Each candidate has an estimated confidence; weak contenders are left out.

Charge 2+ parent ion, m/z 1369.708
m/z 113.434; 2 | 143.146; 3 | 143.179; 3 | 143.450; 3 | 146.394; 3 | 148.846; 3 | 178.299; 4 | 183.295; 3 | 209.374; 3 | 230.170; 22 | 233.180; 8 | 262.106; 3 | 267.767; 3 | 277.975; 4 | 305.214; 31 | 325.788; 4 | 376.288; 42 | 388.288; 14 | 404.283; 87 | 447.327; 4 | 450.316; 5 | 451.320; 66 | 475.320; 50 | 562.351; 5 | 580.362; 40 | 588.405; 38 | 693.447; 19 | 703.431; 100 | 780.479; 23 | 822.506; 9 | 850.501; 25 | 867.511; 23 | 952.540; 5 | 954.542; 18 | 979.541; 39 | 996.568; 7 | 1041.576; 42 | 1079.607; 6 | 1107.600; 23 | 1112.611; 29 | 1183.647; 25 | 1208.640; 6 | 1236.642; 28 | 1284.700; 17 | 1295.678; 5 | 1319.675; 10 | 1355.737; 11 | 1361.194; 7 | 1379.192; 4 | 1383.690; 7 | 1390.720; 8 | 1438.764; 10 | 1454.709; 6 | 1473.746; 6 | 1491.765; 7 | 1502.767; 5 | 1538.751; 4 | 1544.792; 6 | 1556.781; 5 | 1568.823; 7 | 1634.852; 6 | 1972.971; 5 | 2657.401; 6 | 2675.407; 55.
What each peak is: y1+ +K[TMTpro] = 451.320, y2+ +E = 580.362, y3+ +L = 693.447, y4+ +S = 780.479, y5+ +S = 867.511, y6+ +S = 954.542, y7+ +S = 1041.576, y8+ +A = 1112.611, y9+ +A = 1183.647, y10+ +T = 1284.700, y11+ +A = 1355.737, y12+ +M[Oxidation] = 1502.767, b1+ +[TMTpro]-V = 404.283, b2+ +A = 475.320, b3+ +L = 588.405, b4+ +D = 703.431, b5+ +F = 850.501, b6+ +E = 979.541, b7+ +Q = 1107.600, b8+ +E = 1236.642, b9+ +M[Oxidation] = 1383.690, b10+ +A = 1454.709, y2-H2O+ = 562.351, y12-CH4SO+ = 1438.764, b9-CH4SO+ = 1319.675, b10-CH4SO+ = 1390.720, b11-CH4SO+ = 1491.765, a1+ = 376.288, a2+ = 447.327, a5+ = 822.506, a7+ = 1079.607, a8+ = 1208.640, p-NH3++ = 1361.194, whole tag = 305.214
Likeliest peptide: [TMTpro]-VALDFEQEM[Oxidation]ATAASSSSLEK[TMTpro]
Certainty: 0.99
Alternatives: nothing close
Modifications: a TMTpro tag on the N-terminus, oxidation on M9 and a TMTpro tag on K20
Molecular formula: C105[13C]14H194N24[15N]4O42S
Intensity explained: 80%
Bonds covered: 19 of 19
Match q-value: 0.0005

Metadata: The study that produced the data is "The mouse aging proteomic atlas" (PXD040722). Species: Mus musculus. Experimental condition: strain: C57BL/6J; genotype: wild type; mixed in run: ages 6, 15, 24 and 30 months. Enzyme: trypsin. Acquired on Orbitrap Fusion Lumos.